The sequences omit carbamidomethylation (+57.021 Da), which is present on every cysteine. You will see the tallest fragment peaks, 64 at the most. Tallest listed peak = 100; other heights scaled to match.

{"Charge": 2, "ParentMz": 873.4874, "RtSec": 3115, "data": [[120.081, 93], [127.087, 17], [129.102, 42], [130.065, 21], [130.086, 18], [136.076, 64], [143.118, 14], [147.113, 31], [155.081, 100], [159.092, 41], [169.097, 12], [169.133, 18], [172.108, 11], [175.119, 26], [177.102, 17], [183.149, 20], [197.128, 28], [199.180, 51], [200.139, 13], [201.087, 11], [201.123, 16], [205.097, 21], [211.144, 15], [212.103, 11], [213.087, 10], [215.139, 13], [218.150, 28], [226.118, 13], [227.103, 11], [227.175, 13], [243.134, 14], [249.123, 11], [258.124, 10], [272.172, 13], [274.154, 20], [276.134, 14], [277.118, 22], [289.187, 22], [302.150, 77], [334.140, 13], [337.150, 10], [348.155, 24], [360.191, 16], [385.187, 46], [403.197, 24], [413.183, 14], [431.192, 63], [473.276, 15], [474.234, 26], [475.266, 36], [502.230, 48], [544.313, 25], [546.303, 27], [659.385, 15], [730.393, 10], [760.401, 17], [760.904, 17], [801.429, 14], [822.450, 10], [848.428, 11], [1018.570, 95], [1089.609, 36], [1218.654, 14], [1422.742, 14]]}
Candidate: LIPGFEAPVYIAWAAK, probability 0.99
PTMs: none
Elemental formula: C87H128N18O20
Calculated monoisotopic mass: 1744.9552 Da
Mass error: +2.9 ppm
Matched intensity: 61%
Order taken from the database: G4-F5, P8-V9
Peak assignments:
mz,ion
120.081,imm F
129.102,y1-H2O
130.086,y1-NH3
136.076,imm Y
147.113,y1
159.092,imm W
199.180,a2
200.139,y2-H2O
201.123,y2-NH3
218.150,y2
227.175,b2
289.187,y3
302.150,internal-PGF
334.140,internal-GFE
348.155,internal-FEA
360.191,internal-PVY
431.192,internal-PGFE
473.276,internal-PVYI
475.266,y4
502.230,internal-PGFEA
544.313,internal-PVYIA
546.303,y5
659.385,y6
730.393,internal-PVYIAW
760.401,y14++
760.904,y14++ M+1
822.450,y7
1018.570,y9
1089.609,y10
1218.654,y11
1422.742,y13

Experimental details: Protease used: trypsin. Instrument and fragmentation method: Q Exactive, HCD.